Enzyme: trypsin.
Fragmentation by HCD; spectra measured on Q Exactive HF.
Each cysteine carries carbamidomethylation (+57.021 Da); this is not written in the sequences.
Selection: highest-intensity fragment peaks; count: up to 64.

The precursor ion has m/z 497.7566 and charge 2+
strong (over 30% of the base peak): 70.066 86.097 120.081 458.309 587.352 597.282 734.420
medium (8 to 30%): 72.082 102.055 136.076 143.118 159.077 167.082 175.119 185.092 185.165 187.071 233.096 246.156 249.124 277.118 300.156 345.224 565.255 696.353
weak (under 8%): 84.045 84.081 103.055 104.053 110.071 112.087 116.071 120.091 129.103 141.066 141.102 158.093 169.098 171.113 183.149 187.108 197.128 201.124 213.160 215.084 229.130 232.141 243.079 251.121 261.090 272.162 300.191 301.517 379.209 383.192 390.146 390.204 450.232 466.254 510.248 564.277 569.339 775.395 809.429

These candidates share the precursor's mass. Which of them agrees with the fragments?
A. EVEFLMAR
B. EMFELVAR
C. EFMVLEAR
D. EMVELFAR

B, namely EMFELVAR. Matching b and y ions: 2 for A, 7 for B, 4 for C and 4 for D.

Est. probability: 0.99
Labelled peaks:
- 120.081: Imm-F
- 86.097: Imm-L/I
- 458.309: y4
- 587.352: y5
- 734.420: y6
- 175.119: y1
- 345.224: y3
- 233.096: a2
- 277.118: int. FE
- 72.082: Imm-V
- 246.156: y2
- 143.118: int. VA-CO
- 185.165: int. LV-CO
- 249.124: int. FE-CO
- 102.055: a1
- 84.045: Imm-E-H2O
- 390.146: b3-H2O
- 229.130: y2-NH3
- 569.339: y5-H2O
- 171.113: int. VA
- 158.093: y1-NH3
- 104.053: Imm-M
- 213.160: int. LV
- 261.090: b2
- 390.204: int. FEL
- 243.079: b2-H2O
- 112.087: Imm-R-NH3